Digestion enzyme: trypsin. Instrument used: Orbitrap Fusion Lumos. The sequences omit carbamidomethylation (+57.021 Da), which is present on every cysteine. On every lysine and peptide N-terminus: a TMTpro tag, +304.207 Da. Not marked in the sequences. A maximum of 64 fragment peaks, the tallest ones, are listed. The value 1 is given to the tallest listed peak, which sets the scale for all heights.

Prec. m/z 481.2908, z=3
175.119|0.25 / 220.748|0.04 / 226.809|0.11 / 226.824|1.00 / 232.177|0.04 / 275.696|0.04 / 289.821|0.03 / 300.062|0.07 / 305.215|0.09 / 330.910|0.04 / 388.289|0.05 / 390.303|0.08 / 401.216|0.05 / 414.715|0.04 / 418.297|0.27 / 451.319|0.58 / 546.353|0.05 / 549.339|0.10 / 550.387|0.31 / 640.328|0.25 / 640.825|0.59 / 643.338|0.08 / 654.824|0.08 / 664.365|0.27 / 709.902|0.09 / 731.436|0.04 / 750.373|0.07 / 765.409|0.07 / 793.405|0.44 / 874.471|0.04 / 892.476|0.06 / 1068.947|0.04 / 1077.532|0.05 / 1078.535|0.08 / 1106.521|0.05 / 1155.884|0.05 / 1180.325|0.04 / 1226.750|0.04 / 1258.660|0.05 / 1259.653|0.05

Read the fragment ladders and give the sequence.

Charge 3+ and m/z 481.2908 put the neutral mass of the precursor at 1440.851 Da.

b series from the N-terminal end, starting value H+ (1.007):
b1 418.297: +417.290 = L/I with the terminal +304.21
b2 549.339: +131.042 = M
b3 664.365: +115.026 = D
b4 793.405: +129.040 = E
b5 892.476: +99.071 = V
Taking water and the last b ion from MH+ leaves 531.37 = a gap consistent with K(+304.21) + V

From these steps alone: LMDEV[531.37 Da]. Mass does not tell L from I, so L stands for either.

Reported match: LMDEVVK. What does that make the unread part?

VK(+304.21) weighs 531.371, for the gap of 531.37.
Its calculated mass is 1440.851 Da, and the precursor gives 1440.851.

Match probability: 99%
Interpreted peaks: 275.696 is y2++, 305.215 is tag ion, 390.303 is a1, 418.297 is b1, 451.319 is y1, 549.339 is b2, 550.387 is y2, 664.365 is b3, 765.409 is a4, 793.405 is b4, 874.471 is b5-H2O, 892.476 is b5